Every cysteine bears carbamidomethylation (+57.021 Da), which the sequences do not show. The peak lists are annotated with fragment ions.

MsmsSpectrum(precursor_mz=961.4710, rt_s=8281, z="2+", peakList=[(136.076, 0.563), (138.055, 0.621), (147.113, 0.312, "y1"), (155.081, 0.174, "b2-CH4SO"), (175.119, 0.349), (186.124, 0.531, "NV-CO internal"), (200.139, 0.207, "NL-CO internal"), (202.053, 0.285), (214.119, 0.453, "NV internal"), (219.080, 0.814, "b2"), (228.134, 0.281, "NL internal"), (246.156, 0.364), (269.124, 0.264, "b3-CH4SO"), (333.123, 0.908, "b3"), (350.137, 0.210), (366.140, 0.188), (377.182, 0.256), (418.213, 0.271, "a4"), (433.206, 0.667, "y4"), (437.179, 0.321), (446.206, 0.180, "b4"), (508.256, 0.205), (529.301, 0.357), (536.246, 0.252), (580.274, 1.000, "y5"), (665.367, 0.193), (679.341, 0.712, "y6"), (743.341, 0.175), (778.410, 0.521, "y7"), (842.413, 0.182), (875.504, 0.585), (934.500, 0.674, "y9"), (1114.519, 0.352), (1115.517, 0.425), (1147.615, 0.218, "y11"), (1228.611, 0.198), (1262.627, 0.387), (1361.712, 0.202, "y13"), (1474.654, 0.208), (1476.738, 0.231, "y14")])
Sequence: AM[+15.9949]NLDVDNVGVVVFGNDK
Assignment confidence: very strong
Modified residues: oxidation on M2; Elemental formula: C82H132N22O29S; Monoisotopic mass: 1920.9251 Da; Share of listed intensity explained: 56%; From protein: ATP synthase subunit alpha, mitochondrial (atp-1, Q9XXK1); Location: 91-108; Protein's organism: Caenorhabditis elegans; Neutral mass: 1920.927 Da; Termini: one end was not made by the enzyme; Residues the ladder does not order: A1-M2, V6-D7, N8-V9, G10-V11, G15-D17

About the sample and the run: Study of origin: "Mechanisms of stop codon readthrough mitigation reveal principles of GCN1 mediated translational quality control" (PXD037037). The study's record names Caenorhabditis elegans and Homo sapiens. Protein digestion was performed with trypsin. Instrument: Q Exactive HF (fragmentation by HCD).